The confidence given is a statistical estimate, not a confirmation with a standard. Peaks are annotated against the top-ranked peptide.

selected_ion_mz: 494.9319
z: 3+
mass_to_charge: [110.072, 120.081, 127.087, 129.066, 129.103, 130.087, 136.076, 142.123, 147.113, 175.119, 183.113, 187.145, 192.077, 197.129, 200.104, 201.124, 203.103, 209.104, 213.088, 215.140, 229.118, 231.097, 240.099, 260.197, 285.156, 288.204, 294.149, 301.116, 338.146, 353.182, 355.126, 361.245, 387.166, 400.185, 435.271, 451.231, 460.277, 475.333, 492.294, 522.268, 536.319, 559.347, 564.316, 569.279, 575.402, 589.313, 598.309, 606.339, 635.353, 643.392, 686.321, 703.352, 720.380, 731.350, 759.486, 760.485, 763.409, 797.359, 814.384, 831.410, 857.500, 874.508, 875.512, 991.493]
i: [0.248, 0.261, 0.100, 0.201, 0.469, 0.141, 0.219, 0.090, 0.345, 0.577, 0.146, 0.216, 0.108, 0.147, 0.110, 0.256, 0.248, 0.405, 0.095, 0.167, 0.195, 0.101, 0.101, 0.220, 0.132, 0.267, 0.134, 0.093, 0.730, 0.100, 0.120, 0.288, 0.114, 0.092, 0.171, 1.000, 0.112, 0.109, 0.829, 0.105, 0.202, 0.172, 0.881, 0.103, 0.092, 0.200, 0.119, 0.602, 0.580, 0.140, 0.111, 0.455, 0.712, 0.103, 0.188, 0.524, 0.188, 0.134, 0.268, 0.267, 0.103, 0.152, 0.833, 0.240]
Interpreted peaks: y1 +R 175.119, y2 +I 288.204, y3 +F 435.271, y4 +G 492.294, y5 +N 606.339, y6 +N 720.380, b2 +AH 209.104, b3 +E 338.146, b4 +L 451.231, b5 +L 564.316, b6 +A 635.353, b7 +Q 763.409, b9 +NN 991.493, y5-NH3 589.313, y6-NH3 703.352, y7-NH3 831.410, a5 536.319, internal AQ 200.104, immonium H 110.072, immonium F 120.081
Peptide matches:
  AHELLAQNNGFIR, firm
Chemical formula: C65H103N21O19
Mass error: -0.0 ppm
Cleavages seen: 11 of 12
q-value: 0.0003

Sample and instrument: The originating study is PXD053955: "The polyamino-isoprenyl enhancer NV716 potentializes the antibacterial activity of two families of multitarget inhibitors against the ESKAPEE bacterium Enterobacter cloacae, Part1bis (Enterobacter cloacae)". Source species: Enterobacter cloacae. Recorded for this sample: strain: ATCC 23355; material: cell lysate; extract: streptavidin enrichment of click-labelled proteins. The sample was digested using trypsin. Run on Q Exactive Plus. Fragments with a clear isotope pattern were recalculated as singly charged ions.